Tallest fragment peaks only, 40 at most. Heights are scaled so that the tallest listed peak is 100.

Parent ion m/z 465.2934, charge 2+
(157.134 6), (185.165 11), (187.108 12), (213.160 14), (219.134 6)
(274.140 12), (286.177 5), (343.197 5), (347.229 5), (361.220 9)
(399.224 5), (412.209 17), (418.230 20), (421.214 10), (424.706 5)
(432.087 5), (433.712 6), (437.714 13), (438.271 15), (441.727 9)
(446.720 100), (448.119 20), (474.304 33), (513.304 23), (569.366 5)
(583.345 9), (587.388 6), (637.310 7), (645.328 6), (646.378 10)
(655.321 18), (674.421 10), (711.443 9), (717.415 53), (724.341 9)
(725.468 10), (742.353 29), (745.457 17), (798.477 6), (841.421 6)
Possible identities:
#1 ALASLIRSV (0.95)
Modified residues: none | Chemical formula: C41H76N12O12 | Mass error: +1.8 ppm | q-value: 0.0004 | Residues the ladder does not order: A1-L2, S8-V9
Peaks accounted for: 157.13 is a2, 187.11 is y2-H2O, 343.20 is b4, 361.22 is y3, 438.27 is b5-H2O, 474.30 is y4, 569.37 is b6, 587.39 is y5, 674.42 is y6, 725.47 is b7, 745.46 is y7
Apparently also in the isolation window: VLADALKSI (2+, m/z 465.29): 213.16 is b2, 219.13 is y2, 347.23 is y3, 399.22 is b4, 583.35 is b6, 646.38 is y6, 711.44 is b7, 717.42 is y7, 798.48 is b8

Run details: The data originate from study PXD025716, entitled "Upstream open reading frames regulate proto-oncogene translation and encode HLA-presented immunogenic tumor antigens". The biological source of the sample is Homo sapiens. Recorded for this sample: material: CD34-enriched hematopoietic progenitor cells from mobilized blood; clinical group: benign (no hematological malignancy); extract: HLA class I peptides (W6/32 immunoaffinity); method: nano-LC-MS/MS, Orbitrap Fusion Lumos, CID, positive. A protease was not used on the sample before the peptides were measured. Fragmentation: CID.